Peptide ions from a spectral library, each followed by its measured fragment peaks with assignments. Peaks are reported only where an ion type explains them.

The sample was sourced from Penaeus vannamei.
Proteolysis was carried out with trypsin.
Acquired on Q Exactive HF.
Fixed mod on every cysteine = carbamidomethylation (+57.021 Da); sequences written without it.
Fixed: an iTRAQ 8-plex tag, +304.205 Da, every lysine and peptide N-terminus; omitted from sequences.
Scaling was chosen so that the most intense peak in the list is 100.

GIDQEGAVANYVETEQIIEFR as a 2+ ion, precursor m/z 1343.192
136.0758 29% = immonium Y
175.1193 30% = y1
322.1866 40% = y2
362.2316 60% = b1
447.3216 23% = a2
451.2295 14% = y3
475.3202 31% = b2
564.3167 13% = y4
590.3434 100% = b3
718.4061 22% = b4
805.4650 12% = y6
847.4478 27% = b5
904.4686 15% = b6
975.5051 32% = b7
1035.5494 18% = y8
1074.5776 27% = b8
1145.6138 13% = b9
1164.5890 15% = y9
1334.6675 18% = parent-NH3++
1540.7637 12% = y12
1611.7994 21% = y13
1838.9335 12% = y16
Match confidence: very high